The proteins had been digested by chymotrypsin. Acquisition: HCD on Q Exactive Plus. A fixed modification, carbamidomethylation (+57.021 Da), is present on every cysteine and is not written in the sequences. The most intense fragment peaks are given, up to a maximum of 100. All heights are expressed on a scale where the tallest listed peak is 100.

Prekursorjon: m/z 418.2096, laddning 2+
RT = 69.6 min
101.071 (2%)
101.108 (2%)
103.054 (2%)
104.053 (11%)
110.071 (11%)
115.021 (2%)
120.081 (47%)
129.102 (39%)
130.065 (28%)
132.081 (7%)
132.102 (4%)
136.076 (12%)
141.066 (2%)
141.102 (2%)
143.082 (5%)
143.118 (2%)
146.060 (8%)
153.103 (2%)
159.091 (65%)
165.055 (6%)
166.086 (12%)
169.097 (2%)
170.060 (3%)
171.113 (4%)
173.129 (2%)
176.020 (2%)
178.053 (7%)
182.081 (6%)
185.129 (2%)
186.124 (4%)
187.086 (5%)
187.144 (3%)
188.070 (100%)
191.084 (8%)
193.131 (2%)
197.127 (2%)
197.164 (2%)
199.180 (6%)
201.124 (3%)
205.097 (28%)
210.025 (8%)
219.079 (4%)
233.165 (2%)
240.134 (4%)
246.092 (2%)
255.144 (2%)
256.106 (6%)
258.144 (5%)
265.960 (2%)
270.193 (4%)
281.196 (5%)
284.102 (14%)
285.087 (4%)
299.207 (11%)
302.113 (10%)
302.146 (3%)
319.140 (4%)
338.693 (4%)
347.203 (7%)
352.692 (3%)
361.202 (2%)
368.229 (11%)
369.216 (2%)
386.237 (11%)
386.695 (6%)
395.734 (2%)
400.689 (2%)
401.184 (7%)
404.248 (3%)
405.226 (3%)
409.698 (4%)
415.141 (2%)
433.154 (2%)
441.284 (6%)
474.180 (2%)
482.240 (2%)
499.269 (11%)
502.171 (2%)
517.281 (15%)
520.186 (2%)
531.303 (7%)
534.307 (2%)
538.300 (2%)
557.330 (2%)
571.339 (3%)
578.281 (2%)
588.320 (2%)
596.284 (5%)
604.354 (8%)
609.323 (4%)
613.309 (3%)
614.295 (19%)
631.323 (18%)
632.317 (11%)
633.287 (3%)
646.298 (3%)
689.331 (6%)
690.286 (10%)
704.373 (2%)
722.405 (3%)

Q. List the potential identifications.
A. KGLSMNW
Confidence in the match: 0.99
Close rivals: n/a

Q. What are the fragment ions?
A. a1 101.108, imm M 104.053, imm W 159.091, b2-NH3 169.097, b2 186.124, y1-H2O 187.086, y1 205.097, int(GLS-H2O) 240.134, int(GLS) 258.144, b3-H2O 281.196, b3 299.207, y2-NH3 302.113, y2 319.140, b4-H2O 368.229, b4-NH3 369.216, b4 386.237, precursor-NH3^2 409.698, y3-NH3 433.154, b5-H2O 499.269, b5 517.281, y4-NH3 520.186, b6-H2O 613.309, b6-NH3 614.295, b6 631.323, y6-NH3 690.286

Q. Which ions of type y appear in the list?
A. y1 and y2.